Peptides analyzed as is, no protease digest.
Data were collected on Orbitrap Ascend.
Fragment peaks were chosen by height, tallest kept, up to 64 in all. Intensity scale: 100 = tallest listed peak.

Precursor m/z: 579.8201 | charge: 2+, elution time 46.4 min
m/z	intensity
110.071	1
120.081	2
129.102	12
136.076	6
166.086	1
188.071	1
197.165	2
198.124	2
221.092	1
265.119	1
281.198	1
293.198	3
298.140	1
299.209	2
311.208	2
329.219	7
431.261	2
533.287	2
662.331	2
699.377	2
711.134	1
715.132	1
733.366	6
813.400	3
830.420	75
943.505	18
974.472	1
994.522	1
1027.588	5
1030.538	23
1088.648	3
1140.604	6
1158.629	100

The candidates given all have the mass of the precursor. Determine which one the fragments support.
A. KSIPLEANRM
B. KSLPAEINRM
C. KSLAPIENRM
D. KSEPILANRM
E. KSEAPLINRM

Chosen: B (KSLPAEINRM). Counting the matched b and y ions gives 5 for A, 7 for B, 5 for C, 2 for D and 3 for E.

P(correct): 0.99
Marked peaks: 533.287 is y4 | 662.331 is y5 | 733.366 is y6 | 830.420 is y7 | 943.505 is y8 | 1030.538 is y9 | 329.219 is b3 | 813.400 is y7-NH3 | 198.124 is b2-H2O | 311.208 is b3-H2O | 1158.629 is parent | 298.140 is internal-PAE